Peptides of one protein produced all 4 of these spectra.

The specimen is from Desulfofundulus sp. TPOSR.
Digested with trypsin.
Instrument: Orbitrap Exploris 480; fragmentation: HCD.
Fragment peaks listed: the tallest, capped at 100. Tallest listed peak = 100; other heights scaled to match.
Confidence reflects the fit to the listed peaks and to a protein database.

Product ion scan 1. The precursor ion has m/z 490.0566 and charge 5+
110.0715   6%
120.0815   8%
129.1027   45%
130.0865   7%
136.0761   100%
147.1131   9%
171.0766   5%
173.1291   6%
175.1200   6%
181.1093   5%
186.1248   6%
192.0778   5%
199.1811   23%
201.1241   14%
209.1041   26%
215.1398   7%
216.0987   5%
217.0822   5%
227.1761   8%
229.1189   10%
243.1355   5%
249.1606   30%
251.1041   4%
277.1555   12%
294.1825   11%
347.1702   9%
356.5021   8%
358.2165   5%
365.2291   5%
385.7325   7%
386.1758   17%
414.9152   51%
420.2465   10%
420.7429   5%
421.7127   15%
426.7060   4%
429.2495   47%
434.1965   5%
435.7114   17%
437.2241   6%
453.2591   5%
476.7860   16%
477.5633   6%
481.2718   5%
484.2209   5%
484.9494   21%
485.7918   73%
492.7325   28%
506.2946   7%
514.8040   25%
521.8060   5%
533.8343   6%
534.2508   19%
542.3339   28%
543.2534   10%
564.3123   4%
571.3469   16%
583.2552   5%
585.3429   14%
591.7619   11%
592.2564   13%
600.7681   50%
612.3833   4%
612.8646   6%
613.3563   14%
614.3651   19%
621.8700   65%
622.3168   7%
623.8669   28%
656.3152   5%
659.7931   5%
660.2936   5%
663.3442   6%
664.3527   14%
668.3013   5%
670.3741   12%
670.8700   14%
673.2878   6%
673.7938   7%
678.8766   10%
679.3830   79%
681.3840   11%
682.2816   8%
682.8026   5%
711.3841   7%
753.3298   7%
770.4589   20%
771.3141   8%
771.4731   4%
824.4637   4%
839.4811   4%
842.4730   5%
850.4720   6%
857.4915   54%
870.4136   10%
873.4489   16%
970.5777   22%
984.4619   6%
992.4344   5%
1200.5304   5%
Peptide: AHKFGDDVNTDYIISGKYKFK
Match confidence: confident, 99%
Close rivals: none in contention
What each peak is: {"110.0715": "immonium H", "120.0815": "immonium F", "129.1027": "y1-H2O+", "130.0865": "y1-NH3+", "136.0761": "immonium Y", "147.1131": "y1+", "173.1291": "IS-CO internal", "181.1093": "a2+", "186.1248": "GK internal", "199.1811": "II-CO internal", "201.1241": "IS internal", "209.1041": "b2+", "216.0987": "NT internal", "217.0822": "TD internal", "227.1761": "II internal", "277.1555": "y2-NH3+", "294.1825": "y2+", "385.7325": "y6++", "386.1758": "b7++", "420.2465": "y7-H2O++", "426.7060": "b8-H2O++", "429.2495": "y7++", "435.7114": "b8++", "476.7860": "y8-H2O++", "484.2209": "b9-NH3++", "485.7918": "y8++", "492.7325": "b9++", "534.2508": "b10-H2O++", "542.3339": "y9++", "543.2534": "b10++", "585.3429": "y4+", "591.7619": "b11-H2O++", "592.2564": "b11-NH3++", "600.7681": "b11++", "623.8669": "y10++", "656.3152": "b6+", "673.7938": "b12-NH3++", "681.3840": "y11++", "753.3298": "b7-H2O+", "770.4589": "y6+", "839.4811": "y7-H2O+", "857.4915": "y7+", "870.4136": "b8+", "970.5777": "y8+", "984.4619": "b9+", "1200.5304": "b11+"}

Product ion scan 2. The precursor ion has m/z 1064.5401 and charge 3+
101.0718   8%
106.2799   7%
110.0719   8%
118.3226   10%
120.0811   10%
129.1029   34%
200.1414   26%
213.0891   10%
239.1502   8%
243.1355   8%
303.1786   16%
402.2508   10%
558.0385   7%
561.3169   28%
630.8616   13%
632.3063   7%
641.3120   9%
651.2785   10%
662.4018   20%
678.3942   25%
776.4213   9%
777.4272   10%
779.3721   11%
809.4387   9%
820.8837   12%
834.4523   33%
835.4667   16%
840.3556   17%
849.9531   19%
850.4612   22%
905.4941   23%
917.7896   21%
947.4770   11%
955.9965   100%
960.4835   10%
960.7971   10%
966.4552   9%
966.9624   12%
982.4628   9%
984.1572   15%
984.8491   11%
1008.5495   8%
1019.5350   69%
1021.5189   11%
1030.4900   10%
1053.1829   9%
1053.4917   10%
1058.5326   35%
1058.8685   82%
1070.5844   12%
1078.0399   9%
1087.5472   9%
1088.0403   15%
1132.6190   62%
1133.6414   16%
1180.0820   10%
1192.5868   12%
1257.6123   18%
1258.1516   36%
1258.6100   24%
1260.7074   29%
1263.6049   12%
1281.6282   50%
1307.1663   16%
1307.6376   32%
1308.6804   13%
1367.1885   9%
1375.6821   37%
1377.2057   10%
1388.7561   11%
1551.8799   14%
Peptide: ELAKHVMEDLDPDFYQKINAGDFIVAGR
Match confidence: confident, 99%
Close rivals: none in contention
What each peak is: {"101.0718": "immonium Q", "110.0719": "immonium H", "120.0811": "immonium F", "200.1414": "AK internal", "213.0891": "DP internal", "243.1355": "b2+", "303.1786": "y3+", "402.2508": "y4+", "561.3169": "b5-H2O+", "630.8616": "y12++", "632.3063": "b11-H2O++", "641.3120": "b11++", "651.2785": "PDFYQ internal", "662.4018": "y6+", "678.3942": "b6+", "776.4213": "y14++", "777.4272": "y7+", "779.3721": "PDFYQK internal", "809.4387": "b7+", "820.8837": "b14++", "834.4523": "y8+", "849.9531": "y15++", "850.4612": "y15++ iso1", "905.4941": "y9+", "947.4770": "y17-NH3++", "955.9965": "y17++", "966.4552": "b16++", "966.9624": "b16++ iso1", "1019.5350": "y10+", "1021.5189": "y27+++", "1030.4900": "b17++", "1053.4917": "b9+", "1058.5326": "precursor-H2O+++", "1058.8685": "precursor-NH3+++", "1078.0399": "b18-H2O++", "1132.6190": "y11+", "1257.6123": "y22++", "1260.7074": "y12+", "1263.6049": "b11-H2O+", "1281.6282": "b11+", "1307.1663": "y23++", "1375.6821": "y24++", "1388.7561": "y13+"}

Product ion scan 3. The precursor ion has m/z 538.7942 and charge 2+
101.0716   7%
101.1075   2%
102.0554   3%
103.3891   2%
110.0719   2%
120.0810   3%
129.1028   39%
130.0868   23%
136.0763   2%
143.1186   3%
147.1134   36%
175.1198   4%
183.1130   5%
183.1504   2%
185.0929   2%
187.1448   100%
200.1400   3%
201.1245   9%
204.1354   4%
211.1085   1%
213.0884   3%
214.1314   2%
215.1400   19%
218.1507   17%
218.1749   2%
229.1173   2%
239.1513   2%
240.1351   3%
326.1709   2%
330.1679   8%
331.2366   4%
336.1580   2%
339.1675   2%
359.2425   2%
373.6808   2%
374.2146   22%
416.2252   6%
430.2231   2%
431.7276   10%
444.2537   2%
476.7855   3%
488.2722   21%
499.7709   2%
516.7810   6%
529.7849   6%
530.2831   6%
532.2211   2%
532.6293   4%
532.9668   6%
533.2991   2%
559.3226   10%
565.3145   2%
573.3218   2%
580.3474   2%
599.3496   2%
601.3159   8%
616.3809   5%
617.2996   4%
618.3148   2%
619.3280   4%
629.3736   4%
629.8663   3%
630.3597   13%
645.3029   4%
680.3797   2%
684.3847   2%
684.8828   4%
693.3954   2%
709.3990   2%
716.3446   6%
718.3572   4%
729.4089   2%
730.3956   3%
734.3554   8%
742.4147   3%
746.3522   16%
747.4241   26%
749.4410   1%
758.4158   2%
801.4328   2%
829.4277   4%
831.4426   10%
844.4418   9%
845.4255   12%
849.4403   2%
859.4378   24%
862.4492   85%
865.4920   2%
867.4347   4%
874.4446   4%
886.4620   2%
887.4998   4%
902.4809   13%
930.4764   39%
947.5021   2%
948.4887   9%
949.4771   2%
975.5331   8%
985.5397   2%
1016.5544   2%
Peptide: TLDMRELAK
Match confidence: confident, 99%
Close rivals: none in contention
What each peak is: {"101.1075": "immonium K", "102.0554": "immonium E", "129.1028": "y1-H2O+", "130.0868": "y1-NH3+", "147.1134": "y1+", "187.1448": "a2+", "200.1400": "y2-H2O+", "201.1245": "y2-NH3+", "215.1400": "b2+", "218.1507": "y2+", "330.1679": "b3+", "331.2366": "y3+", "373.6808": "b6++", "374.2146": "y6++", "430.2231": "b7++", "431.7276": "y7++", "488.2722": "y8++", "529.7849": "precursor-H2O++", "530.2831": "precursor-NH3++", "532.2211": "DMRE internal", "599.3496": "y5-NH3+", "616.3809": "y5+", "718.3572": "a6+", "729.4089": "y6-H2O+", "730.3956": "y6-NH3+", "746.3522": "b6+", "747.4241": "y6+", "831.4426": "a7+", "844.4418": "y7-H2O+", "845.4255": "y7-NH3+", "859.4378": "b7+", "862.4492": "y7+", "902.4809": "a8+", "930.4764": "b8+", "975.5331": "y8+"}
Further peaks fit a co-eluting peptide: EVQKLEEKAAELAR (3+), giving y1+ 175.1198, b2+ 229.1173, y3+ 359.2425, y5+ 559.3226, y6+ 630.3597, y8+ 887.4998

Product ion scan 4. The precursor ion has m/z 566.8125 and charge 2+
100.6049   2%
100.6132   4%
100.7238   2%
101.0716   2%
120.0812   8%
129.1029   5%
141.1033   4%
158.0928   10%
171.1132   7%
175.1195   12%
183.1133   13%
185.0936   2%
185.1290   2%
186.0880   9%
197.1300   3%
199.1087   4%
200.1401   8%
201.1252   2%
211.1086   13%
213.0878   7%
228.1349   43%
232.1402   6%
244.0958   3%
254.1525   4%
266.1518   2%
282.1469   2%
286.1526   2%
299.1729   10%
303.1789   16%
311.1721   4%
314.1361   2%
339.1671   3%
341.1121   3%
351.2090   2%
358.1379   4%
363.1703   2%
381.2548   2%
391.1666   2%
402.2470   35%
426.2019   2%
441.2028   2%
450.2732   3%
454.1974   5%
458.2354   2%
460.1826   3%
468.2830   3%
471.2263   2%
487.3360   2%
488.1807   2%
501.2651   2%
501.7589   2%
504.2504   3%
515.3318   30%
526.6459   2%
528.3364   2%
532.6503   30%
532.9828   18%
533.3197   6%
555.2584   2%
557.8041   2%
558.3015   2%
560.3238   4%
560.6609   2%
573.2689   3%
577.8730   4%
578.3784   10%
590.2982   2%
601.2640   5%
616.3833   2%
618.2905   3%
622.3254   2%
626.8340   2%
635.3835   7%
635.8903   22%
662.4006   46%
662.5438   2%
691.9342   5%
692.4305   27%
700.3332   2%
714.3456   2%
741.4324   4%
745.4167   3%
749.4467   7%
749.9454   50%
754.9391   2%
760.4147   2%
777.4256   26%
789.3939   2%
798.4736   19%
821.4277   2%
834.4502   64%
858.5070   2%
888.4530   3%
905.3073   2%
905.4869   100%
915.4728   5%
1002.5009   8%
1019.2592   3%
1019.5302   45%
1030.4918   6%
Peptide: INAGDFIVAGR
Match confidence: confident, 99%
Close rivals: none in contention
What each peak is: {"120.0812": "immonium F", "158.0928": "y1-NH3+", "171.1132": "VA internal", "175.1195": "y1+", "186.0880": "NA internal", "200.1401": "a2+", "211.1086": "b2-NH3+", "228.1349": "b2+", "232.1402": "y2+", "244.0958": "AGD internal", "282.1469": "b3-NH3+", "286.1526": "y3-NH3+", "299.1729": "b3+", "303.1789": "y3+", "339.1671": "b4-NH3+", "358.1379": "NAGD internal", "402.2470": "y4+", "454.1974": "b5-NH3+", "471.2263": "b5+", "501.2651": "y10-H2O++", "501.7589": "y10-NH3++", "515.3318": "y5+", "557.8041": "precursor-H2O++", "558.3015": "precursor-NH3++", "590.2982": "a6+", "601.2640": "b6-NH3+", "618.2905": "b6+", "662.4006": "y6+", "714.3456": "b7-NH3+", "777.4256": "y7+", "834.4502": "y8+", "888.4530": "y9-NH3+", "905.4869": "y9+", "1002.5009": "y10-NH3+", "1019.5302": "y10+"}

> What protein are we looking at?
3-isopropylmalate dehydratase small subunit (leuD, A0A1M6IT39, Desulfofundulus thermosubterraneus).

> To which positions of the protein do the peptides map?
AHKFGDDVNTDYIISGKYKFK (7-27), TLDMRELAK (28-36), ELAKHVMEDLDPDFYQKINAGDFIVAGR (33-60), INAGDFIVAGR (50-60).

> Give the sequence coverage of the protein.
They cover 33% of the protein, 54 of its 166 residues.